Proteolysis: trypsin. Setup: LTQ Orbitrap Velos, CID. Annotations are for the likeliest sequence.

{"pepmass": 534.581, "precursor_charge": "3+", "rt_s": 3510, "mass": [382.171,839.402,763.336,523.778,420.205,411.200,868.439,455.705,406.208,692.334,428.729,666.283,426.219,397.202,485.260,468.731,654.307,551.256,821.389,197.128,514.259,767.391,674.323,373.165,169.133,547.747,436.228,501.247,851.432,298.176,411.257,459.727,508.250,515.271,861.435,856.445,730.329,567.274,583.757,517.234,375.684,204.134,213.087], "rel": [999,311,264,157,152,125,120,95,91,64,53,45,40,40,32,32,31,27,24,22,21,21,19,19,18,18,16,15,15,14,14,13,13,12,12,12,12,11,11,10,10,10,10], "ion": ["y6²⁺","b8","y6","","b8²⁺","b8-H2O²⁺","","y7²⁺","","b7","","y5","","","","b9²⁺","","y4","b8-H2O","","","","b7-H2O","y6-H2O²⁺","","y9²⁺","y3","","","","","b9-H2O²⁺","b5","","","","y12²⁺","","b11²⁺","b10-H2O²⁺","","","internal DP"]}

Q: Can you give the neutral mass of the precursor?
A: Taking the proton mass 1.00728 off the m/z and then multiplying by 3 gives 1600.721 Da.

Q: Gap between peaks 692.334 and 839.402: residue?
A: Observed difference: 147.068. Matching residue: phenylalanine (F). Residue mass: 147.068.

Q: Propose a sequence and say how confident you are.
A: AALHDPSFPDDFNR
Match confidence: 99%

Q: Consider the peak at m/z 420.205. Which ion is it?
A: m/z 420.205, ion b8²⁺, the first 8 residues (AALHDPSF), charge 2+.